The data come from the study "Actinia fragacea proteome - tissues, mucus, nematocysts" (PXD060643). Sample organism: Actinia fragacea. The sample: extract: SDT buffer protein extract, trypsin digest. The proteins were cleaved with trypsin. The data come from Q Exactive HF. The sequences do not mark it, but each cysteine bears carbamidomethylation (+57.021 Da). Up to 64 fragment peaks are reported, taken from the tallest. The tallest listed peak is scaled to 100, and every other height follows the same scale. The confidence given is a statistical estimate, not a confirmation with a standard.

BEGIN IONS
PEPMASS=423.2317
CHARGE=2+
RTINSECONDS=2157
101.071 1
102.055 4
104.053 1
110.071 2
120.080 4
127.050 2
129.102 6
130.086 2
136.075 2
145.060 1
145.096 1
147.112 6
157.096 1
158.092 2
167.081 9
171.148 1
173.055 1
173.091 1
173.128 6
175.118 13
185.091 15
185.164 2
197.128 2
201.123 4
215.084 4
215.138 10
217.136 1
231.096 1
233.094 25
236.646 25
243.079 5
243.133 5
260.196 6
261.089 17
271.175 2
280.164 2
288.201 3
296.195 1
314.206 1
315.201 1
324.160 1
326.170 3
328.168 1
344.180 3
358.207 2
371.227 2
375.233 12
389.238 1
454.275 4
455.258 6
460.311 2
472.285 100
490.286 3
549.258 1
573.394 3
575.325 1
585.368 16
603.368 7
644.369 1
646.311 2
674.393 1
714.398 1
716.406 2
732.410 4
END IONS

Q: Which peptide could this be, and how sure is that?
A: EMIPSLR (confident, 99%)

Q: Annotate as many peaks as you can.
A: 175.118 = y1 +R, 288.201 = y2 +L, 375.233 = y3 +S, 472.285 = y4 +P, 236.646 = y4 2+, 585.368 = y5 +I, 716.406 = y6 +M, 261.089 = b2 +EM, 158.092 = y1-NH3, 271.175 = y2-NH3, 358.207 = y3-NH3, 454.275 = y4-H2O, 455.258 = y4-NH3, 243.079 = b2-H2O, 102.055 = a1, 233.094 = a2, 157.096 = internal-PS-CO, 167.081 = internal-PS-H2O, 173.128 = internal-SL-CO, 185.091 = internal-PS, 201.123 = internal-SL, 104.053 = immonium M

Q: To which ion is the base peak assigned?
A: Assignment for m/z 472.285: y4, i.e. the last 4 residues (PSLR), charge 1+.

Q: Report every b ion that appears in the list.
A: b2.